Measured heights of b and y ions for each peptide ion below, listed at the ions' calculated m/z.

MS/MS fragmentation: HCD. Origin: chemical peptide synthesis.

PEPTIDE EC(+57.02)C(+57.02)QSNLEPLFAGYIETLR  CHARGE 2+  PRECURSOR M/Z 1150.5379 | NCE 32
175.12 | 0.070 = y1
288.20 | 0.030 = y2
290.08 | 0.050 = b2
389.25 | 0.080 = y3
450.11 | 0.050 = b3
518.29 | 0.090 = y4
578.17 | 0.030 = b4
631.38 | 0.080 = y5
665.20 | 0.020 = b5
779.24 | 0.010 = b6
794.44 | 0.040 = y6
851.46 | 0.180 = y7
892.33 | 0.050 = b7
922.50 | 0.190 = y8
1021.37 | 0.020 = b8
1069.57 | 0.150 = y9
1182.65 | 0.030 = y10
1279.70 | 1.000 = y11
1408.75 | 0.270 = y12
1521.83 | 0.080 = y13
1635.87 | 0.060 = y14
1722.91 | 0.070 = y15

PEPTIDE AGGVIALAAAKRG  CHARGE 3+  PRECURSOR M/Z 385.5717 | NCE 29
129.07 | 0.310 = b2
186.09 | 0.170 = b3
232.14 | 0.040 = y2
251.66 | 0.070 = y5(2+)
285.16 | 0.190 = b4
287.18 | 0.160 = y6(2+)
343.72 | 0.330 = y7(2+)
360.24 | 0.080 = y3
379.24 | 0.510 = y8(2+)
398.24 | 0.160 = b5
431.27 | 0.240 = y4
435.78 | 0.610 = y9(2+)
469.28 | 0.050 = b6
485.31 | 0.060 = y10(2+)
502.31 | 0.560 = y5
513.82 | 0.160 = y11(2+)
542.34 | 0.320 = y12(2+)
573.35 | 1.000 = y6
582.36 | 0.020 = b7
686.43 | 0.710 = y7
757.47 | 0.780 = y8
870.55 | 0.160 = y9

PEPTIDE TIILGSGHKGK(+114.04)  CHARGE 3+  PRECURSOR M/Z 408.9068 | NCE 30
215.14 | 0.540 = b2
261.16 | 0.070 = y1
292.17 | 0.060 = y4(2+)
318.18 | 0.080 = y2
320.68 | 0.060 = y5(2+)
328.22 | 0.070 = b3
364.20 | 0.480 = y6(2+)
392.71 | 0.420 = y7(2+)
446.27 | 0.260 = y3
449.25 | 0.680 = y8(2+)
505.79 | 0.380 = y9(2+)
583.33 | 0.130 = y4
640.35 | 0.130 = y5
727.38 | 0.330 = y6
784.41 | 1.000 = y7
897.49 | 0.290 = y8

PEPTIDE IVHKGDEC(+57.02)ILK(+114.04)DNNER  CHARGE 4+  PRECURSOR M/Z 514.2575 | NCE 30
175.12 | 0.180 = y1
213.16 | 0.310 = b2
304.16 | 0.180 = y2
325.68 | 0.030 = b6(2+)
350.22 | 0.110 = b3
390.21 | 0.040 = b7(2+)
418.20 | 0.440 = y3
445.21 | 0.250 = y6(2+)
470.22 | 0.340 = b8(2+)
501.75 | 0.420 = y7(2+)
508.26 | 0.040 = b12(3+)
526.76 | 0.390 = b9(2+)
532.25 | 0.500 = y4
558.29 | 0.090 = y8(2+)
583.31 | 0.200 = b10(2+)
584.29 | 0.070 = b14(3+)
614.62 | 0.620 = y14(3+)
627.30 | 0.050 = b15(3+)
638.31 | 0.080 = y9(2+)
647.27 | 1.000 = y5
647.65 | 0.440 = y15(3+)
650.36 | 0.060 = b6
760.34 | 0.030 = y11(2+)
779.40 | 0.050 = b7
788.85 | 0.080 = y12(2+)
852.90 | 0.190 = y13(2+)
889.41 | 0.460 = y6
921.43 | 0.030 = y14(2+)
939.44 | 0.160 = b8
940.45 | 0.070 = b15(2+)
1002.50 | 0.240 = y7
1052.52 | 0.100 = b9
1165.60 | 0.030 = b10

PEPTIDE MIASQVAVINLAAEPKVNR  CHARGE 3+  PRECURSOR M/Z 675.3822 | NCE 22
245.13 | 0.376 = b2
316.17 | 0.151 = b3
403.20 | 0.054 = b4
499.29 | 0.011 = y9(2+)
531.26 | 0.065 = b5
556.31 | 0.065 = y10(2+)
612.86 | 0.097 = y11(2+)
613.38 | 0.097 = y5
630.33 | 0.086 = b6
662.39 | 0.151 = y12(2+)
697.91 | 0.581 = y13(2+)
701.37 | 0.021 = b7
742.42 | 0.021 = y6
747.44 | 0.398 = y14(2+)
800.43 | 0.021 = b8
811.47 | 0.194 = y15(2+)
813.46 | 0.032 = y7
854.99 | 0.355 = y16(2+)
884.49 | 0.032 = y8
890.51 | 1.000 = y17(2+)
947.05 | 0.043 = y18(2+)
1111.62 | 0.021 = y10

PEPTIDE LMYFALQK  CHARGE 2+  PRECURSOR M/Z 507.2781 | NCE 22
147.11 | 0.020 = y1
245.13 | 0.420 = b2
275.17 | 0.020 = y2
385.22 | 0.080 = y6(2+)
388.26 | 0.020 = y3
408.20 | 0.050 = b3
450.74 | 0.040 = y7(2+)
459.29 | 0.070 = y4
606.36 | 0.180 = y5
769.42 | 1.000 = y6
900.46 | 0.130 = y7

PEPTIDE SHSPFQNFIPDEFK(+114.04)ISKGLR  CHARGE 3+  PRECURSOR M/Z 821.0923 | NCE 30
175.12 | 0.160 = y1
225.10 | 1.000 = b2
312.13 | 0.560 = b3
345.22 | 0.100 = y3
399.68 | 0.090 = b7(2+)
473.21 | 0.080 = b8(2+)
473.32 | 0.050 = y4
531.82 | 0.060 = y8(2+)
556.25 | 0.040 = b5
560.35 | 0.180 = y5
596.35 | 0.060 = y9(2+)
653.86 | 0.040 = y10(2+)
673.44 | 0.210 = y6
684.31 | 0.090 = b6
702.39 | 0.840 = y11(2+)
758.93 | 0.070 = y12(2+)
798.35 | 0.290 = b7
889.48 | 0.060 = y14(2+)
915.57 | 0.120 = y7
945.42 | 0.310 = b8
953.51 | 0.070 = y15(2+)
1027.05 | 0.040 = y16(2+)
1058.51 | 0.240 = b9
1075.57 | 0.390 = y17(2+)
1119.09 | 0.190 = y18(2+)
1191.68 | 0.120 = y9
1306.71 | 0.060 = y10
1403.76 | 0.980 = y11
1516.85 | 0.060 = y12

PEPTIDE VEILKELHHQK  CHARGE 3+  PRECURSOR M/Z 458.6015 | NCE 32
147.11 | 0.450 = y1
229.12 | 1.000 = b2
275.17 | 0.280 = y2
331.69 | 0.090 = y5(2+)
342.20 | 0.130 = b3
396.21 | 0.090 = y6(2+)
412.23 | 0.610 = y3
460.26 | 0.660 = y7(2+)
516.80 | 0.850 = y8(2+)
549.29 | 0.340 = y4
573.34 | 0.840 = y9(2+)
614.35 | 0.050 = b10(2+)
637.86 | 0.670 = y10(2+)
662.37 | 0.330 = y5
791.42 | 0.580 = y6
919.51 | 0.470 = y7
1032.59 | 0.140 = y8

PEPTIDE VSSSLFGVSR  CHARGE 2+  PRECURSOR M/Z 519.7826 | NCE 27
175.12 | 0.020 = y1
187.11 | 0.330 = b2
262.15 | 0.090 = y2
339.70 | 0.030 = y6(2+)
361.17 | 0.030 = b4
361.22 | 0.050 = y3
418.24 | 0.530 = y4
426.73 | 0.030 = y8(2+)
470.25 | 0.020 = y9(2+)
474.26 | 0.060 = b5
565.31 | 1.000 = y5
621.32 | 0.020 = b6
678.39 | 0.280 = y6
765.43 | 0.310 = y7
852.46 | 0.920 = y8
939.49 | 0.600 = y9

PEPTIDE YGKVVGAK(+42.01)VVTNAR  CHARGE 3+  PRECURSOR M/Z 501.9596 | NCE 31
175.12 | 0.070 = y1
231.13 | 0.020 = y4(2+)
246.16 | 0.020 = y2
280.66 | 0.020 = y5(2+)
349.19 | 0.050 = b3
360.20 | 0.130 = y3
415.25 | 0.020 = y7(2+)
423.25 | 0.120 = b8(2+)
448.26 | 0.090 = b4
461.25 | 0.650 = y4
547.32 | 0.140 = b5
560.32 | 1.000 = y5
604.35 | 0.050 = b6
659.38 | 0.680 = y6
675.38 | 0.170 = b7
829.49 | 0.060 = y7
845.49 | 0.280 = b8
944.56 | 0.080 = b9
957.55 | 0.020 = y9
1056.62 | 0.010 = y10

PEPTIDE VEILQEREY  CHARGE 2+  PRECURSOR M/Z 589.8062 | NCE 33
182.08 | 0.040 = y1
229.12 | 1.000 = b2
342.20 | 0.220 = b3
362.67 | 0.010 = y5(2+)
419.21 | 0.030 = y6(2+)
455.29 | 0.020 = b4
467.22 | 0.120 = y3
475.75 | 0.010 = y7(2+)
596.27 | 0.260 = y4
724.33 | 0.750 = y5
837.41 | 0.970 = y6
868.49 | 0.020 = b7
950.49 | 0.930 = y7
997.53 | 0.020 = b8
1079.54 | 0.240 = y8

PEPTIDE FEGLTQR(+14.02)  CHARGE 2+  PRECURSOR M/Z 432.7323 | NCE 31
189.13 | 0.090 = y1
277.12 | 0.170 = b2
317.19 | 0.050 = y2
334.14 | 0.090 = b3
418.24 | 0.190 = y3
531.32 | 0.060 = y4
588.35 | 1.000 = y5
717.39 | 0.280 = y6